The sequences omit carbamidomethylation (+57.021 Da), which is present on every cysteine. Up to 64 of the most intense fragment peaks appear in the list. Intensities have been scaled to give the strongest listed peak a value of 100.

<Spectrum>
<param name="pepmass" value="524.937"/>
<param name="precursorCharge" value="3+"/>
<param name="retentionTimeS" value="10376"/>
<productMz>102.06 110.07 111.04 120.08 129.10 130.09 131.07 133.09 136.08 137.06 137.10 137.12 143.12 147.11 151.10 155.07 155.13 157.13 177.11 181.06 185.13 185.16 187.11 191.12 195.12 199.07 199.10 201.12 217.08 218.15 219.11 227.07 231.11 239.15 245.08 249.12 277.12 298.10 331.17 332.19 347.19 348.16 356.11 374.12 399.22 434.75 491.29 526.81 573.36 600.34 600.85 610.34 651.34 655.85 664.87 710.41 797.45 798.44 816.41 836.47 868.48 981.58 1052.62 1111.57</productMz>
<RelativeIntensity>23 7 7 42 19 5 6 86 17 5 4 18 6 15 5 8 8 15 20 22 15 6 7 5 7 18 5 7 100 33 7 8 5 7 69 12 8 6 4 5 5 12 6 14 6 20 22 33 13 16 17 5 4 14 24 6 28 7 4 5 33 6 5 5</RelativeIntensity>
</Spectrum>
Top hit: DEEFALASHLIEAK
Confidence in the match: 99%
Alternative assignments: none
Elemental formula: C70H109N17O24
Calculated monoisotopic mass: 1571.7831 Da
Matched intensity: 67%
Taxon: Homo sapiens
Observed mass: 1571.789 Da
Marked peaks: Imm-E at 102.06; Imm-H at 110.07; Imm-F at 120.08; y1-H2O at 129.10; y1-NH3 at 130.09; y1 at 147.11; int AL-CO at 157.13; int AL at 185.13; int FA-CO at 191.12; y2-NH3 at 201.12; a2 at 217.08; y2 at 218.15; int FA at 219.11; b2-H2O at 227.07; b2 at 245.08; int EF-CO at 249.12; int EF at 277.12; int FAL at 332.19; y3 at 347.19; int EFA at 348.16; b3-H2O at 356.11; b3 at 374.12; y7++ at 399.22; y8++ at 434.75; y9++ at 491.29; y10++ at 526.81; y5 at 573.36; y11++ at 600.34; y12-H2O++ at 655.85; y12++ at 664.87; y6 at 710.41; y7 at 797.45; y8 at 868.48; y9 at 981.58; y10 at 1052.62

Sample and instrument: The origin of the sample is Homo sapiens. Recorded for this sample: material: breast tumour tissue (FFPE) spiked with super-SILAC mix. The method of fragmentation was HCD.